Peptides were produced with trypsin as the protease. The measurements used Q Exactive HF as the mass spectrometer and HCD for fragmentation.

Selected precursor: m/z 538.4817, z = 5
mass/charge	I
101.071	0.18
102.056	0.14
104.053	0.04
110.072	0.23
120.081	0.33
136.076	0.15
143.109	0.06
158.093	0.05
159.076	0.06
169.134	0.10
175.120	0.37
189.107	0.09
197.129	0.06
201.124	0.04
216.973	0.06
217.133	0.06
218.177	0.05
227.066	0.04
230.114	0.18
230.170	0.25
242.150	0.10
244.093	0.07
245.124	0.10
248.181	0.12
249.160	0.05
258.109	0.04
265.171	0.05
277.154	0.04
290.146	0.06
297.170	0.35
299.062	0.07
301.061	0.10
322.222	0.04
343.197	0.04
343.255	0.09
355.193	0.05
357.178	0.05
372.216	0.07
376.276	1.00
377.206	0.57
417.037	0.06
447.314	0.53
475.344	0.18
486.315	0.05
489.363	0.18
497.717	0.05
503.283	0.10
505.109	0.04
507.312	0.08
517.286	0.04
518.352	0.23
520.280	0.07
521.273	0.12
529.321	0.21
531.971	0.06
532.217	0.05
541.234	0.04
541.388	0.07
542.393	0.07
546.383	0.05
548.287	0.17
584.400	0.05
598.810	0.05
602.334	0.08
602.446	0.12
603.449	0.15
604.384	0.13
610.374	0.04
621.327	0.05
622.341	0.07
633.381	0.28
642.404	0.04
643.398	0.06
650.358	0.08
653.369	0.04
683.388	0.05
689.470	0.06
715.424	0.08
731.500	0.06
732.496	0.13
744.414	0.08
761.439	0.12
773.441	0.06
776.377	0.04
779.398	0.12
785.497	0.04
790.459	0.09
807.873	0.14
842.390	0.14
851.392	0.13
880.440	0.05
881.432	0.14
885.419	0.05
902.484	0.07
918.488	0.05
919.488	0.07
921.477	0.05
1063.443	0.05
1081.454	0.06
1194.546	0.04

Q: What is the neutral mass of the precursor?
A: By the relation M = (m/z − 1.00728) × 5, M is 2687.372 Da.

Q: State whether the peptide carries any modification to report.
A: Yes. Modification(s): a TMT 6/10/11-plex tag on the N-terminus, oxidation on M1 and a TMT 6/10/11-plex tag on K21.

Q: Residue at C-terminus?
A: K, lysine.

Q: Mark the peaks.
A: 101.07: imm(Q), 102.06: imm(E), 104.05: imm(M), 110.07: imm(H), 120.08: imm(F), 230.17: tag ion, 258.11: DAA internal, 357.18: LQD internal, 372.22: y5-H2O++, 376.28: y1, 377.21: b1, 447.31: y2, 518.35: y3, 598.81: b9++, 621.33: b3, 633.38: y4, 744.41: y5-NH3, 761.44: y5, 807.87: b13++, 842.39: b14-H2O++, 851.39: b14++

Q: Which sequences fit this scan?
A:
- (+229.16)-M(+15.99)PFPVNHGASSEDSLLQDAAK(+229.16) (confident, 99%)